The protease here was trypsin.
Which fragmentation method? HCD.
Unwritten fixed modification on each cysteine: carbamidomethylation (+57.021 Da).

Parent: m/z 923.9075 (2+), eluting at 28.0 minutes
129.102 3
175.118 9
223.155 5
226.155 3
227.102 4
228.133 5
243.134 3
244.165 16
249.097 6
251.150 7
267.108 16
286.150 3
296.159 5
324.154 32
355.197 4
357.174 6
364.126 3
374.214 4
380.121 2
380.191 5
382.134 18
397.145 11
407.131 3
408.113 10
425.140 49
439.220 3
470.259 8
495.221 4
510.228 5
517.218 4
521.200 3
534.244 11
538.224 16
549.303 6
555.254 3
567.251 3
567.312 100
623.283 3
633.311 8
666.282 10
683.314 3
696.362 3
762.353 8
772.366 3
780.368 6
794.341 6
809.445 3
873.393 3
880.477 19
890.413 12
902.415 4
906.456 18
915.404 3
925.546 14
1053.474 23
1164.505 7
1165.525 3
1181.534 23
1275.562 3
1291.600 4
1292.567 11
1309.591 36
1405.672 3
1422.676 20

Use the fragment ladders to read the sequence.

Given a precursor m/z of 923.9075 and a charge of 2+, the neutral mass equals 1845.800 Da.

We read the y series from the C-terminus, starting from water plus a proton (19.018):
y1 175.118: +156.100 = R
y3 374.214: +199.096 = a gap that could be A + Q
y4 534.244: +160.030 = C(+57.02)
y5 633.311: +99.067 = V
y6 762.353: +129.042 = E
y7 890.413: +128.060 = Q
y8 1053.474: +163.061 = Y
y9 1181.534: +128.060 = Q
y10 1309.591: +128.057 = Q
y11 1422.676: +113.085 = L/I
Delta (MH+ - last y): 424.13 = an unresolved gap

Reading from the N-terminal end, the b series starts at a proton (1.007):
b 425.140: +424.133 = an unresolved gap
b 538.224: +113.084 = L/I
b 666.282: +128.058 = Q
b 794.341: +128.059 = Q

These singly charged ions give only part of the sequence: [424.133]LQQYQEVC[199.096]R. L = Leu or Ile.

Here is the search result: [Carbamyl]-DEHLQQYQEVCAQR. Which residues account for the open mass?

[Carbamyl]-DEH weighs 424.134, for the gap of 424.133.
AQ weighs 199.096, for the gap of 199.096.
The peptide's calculated mass is 1845.806 Da.

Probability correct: 99%
Fragment assignments:
- 175.118: y1
- 374.214: y3
- 534.244: y4
- 633.311: y5
- 762.353: y6
- 890.413: y7
- 1053.474: y8
- 1181.534: y9
- 1309.591: y10
- 1422.676: y11
- 780.368: y12++
- 425.140: b3
- 538.224: b4
- 666.282: b5
- 794.341: b6
- 286.150: y2-NH3
- 517.218: y4-NH3
- 873.393: y7-NH3
- 1164.505: y9-NH3
- 1292.567: y10-NH3
- 407.131: b3-H2O
- 397.145: a3
- 510.228: a4
- 223.155: internal-HL-CO
- 249.097: internal-EH-H2O
- 251.150: internal-HL
- 267.108: internal-EH
- 357.174: internal-QEV
- 380.191: internal-EHL